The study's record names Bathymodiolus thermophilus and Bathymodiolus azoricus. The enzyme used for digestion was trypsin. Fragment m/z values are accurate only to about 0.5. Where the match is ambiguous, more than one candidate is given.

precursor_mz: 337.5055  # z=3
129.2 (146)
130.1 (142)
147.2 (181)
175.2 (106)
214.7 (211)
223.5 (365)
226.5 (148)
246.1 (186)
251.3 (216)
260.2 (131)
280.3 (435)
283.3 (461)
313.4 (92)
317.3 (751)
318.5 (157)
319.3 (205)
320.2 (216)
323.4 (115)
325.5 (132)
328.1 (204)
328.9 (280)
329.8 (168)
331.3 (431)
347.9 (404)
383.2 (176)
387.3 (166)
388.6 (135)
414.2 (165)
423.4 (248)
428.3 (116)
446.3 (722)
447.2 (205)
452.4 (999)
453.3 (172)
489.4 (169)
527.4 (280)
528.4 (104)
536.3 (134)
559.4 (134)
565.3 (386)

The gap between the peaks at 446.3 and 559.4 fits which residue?
Observed difference: 113.1. Matching residue: leucine or isoleucine (L/I). Residue mass: 113.1.

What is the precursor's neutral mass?
Computed: 1009.495 Da. Method: (m/z − 1.00728) × 3.

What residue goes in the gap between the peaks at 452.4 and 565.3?
The two peaks differ by 112.9; this matches leucine or isoleucine (L/I), residue mass 113.1.

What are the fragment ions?
- y1, 175.2
- y4 2+, 223.5
- y2, 246.1
- y5 2+, 280.3
- b5 2+, 283.3
- y3, 317.3
- b3, 323.4
- b6 2+, 347.9
- b7 2+, 383.2
- y4, 446.3
- y4 isotope, 447.2
- b4, 452.4
- b4 isotope, 453.3
- y5, 559.4
- b5, 565.3

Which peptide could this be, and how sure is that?
HNAEIEAAR
Estimated confidence: high, 99%
Runners-up: none in contention

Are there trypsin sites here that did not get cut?
Zero missed sites.

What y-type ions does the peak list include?
y1, y2, y3, y4 and y5.

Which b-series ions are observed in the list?
b3, b4, b5, b6 and b7.

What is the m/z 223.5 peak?
m/z 223.5 represents y4 2+, namely the last 4 residues (EAAR), charge 2+.